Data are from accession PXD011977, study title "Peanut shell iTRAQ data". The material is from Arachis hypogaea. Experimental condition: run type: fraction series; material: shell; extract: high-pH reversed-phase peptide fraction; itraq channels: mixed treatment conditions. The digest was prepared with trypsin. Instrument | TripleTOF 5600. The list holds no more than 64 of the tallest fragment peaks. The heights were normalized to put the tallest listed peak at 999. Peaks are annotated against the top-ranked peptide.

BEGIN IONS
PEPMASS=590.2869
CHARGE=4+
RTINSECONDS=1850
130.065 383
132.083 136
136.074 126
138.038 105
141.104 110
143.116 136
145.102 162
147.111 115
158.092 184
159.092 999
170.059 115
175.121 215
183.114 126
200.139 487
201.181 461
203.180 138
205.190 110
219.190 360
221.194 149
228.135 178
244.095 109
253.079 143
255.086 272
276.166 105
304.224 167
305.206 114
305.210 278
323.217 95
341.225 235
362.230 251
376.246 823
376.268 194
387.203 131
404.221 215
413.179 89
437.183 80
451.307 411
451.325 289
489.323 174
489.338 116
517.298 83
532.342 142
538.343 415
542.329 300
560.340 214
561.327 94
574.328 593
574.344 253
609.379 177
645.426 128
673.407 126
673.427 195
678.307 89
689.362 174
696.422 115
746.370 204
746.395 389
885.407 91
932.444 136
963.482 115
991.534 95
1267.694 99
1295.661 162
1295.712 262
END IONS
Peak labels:
175.121 → y(1)
276.166 → y(2)
404.221 → y(3)
574.328 → y(5)
689.362 → y(6)
746.370 → y(7)
932.444 → y(8)
376.246 → b(1)
489.338 → b(2)
1295.712 → b(9)
158.092 → y(1)-NH3
387.203 → y(3)-NH3
1267.694 → a(9)
159.092 → imm. W
305.210 → cleaved tag
Possible peptides:
1) (+304.21)-AITSADRFEMWGDGLQTR [almost certain]
PTMs: an iTRAQ 8-plex tag on the N-terminus
Chemical formula: C95[13C]7H160N29[15N]O32S
Theoretical neutral mass: 2357.1741 Da
Precursor error: -23.5 ppm
Backbone bonds with an ion: 10 of 17
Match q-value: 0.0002
Taxon: Arachis hypogaea